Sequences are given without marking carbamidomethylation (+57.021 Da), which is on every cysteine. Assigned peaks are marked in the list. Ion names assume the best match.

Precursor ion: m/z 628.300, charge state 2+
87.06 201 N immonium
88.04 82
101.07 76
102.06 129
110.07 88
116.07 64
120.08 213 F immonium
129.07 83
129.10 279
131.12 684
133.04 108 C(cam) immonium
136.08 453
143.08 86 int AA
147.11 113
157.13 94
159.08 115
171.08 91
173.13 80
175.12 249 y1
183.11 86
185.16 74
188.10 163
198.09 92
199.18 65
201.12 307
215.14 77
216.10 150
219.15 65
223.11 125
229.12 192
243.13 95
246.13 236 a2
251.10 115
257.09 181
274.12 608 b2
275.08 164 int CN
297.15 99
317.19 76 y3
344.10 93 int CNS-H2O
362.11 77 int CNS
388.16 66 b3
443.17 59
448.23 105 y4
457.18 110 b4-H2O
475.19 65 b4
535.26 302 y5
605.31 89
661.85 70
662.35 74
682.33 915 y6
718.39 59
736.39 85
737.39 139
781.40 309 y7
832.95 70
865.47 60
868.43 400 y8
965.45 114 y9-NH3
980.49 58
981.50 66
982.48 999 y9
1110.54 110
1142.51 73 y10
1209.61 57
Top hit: LCNSVFSMAAR
Chance of being right: 0.99
Close rivals: none
Chemical formula: C52H86N16O16S2 | Bond coverage: 9 of 10 | Protein match: Zinc finger ZZ-type and EF-hand domain-containing protein 1 (ZZEF1, O43149) | Residues: 1025-1035 | Species: Homo sapiens | Order not shown by the fragments: none

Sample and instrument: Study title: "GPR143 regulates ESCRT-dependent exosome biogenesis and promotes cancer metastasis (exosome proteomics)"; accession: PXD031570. In terms of species, the sample is from Homo sapiens. Instrument: Q Exactive.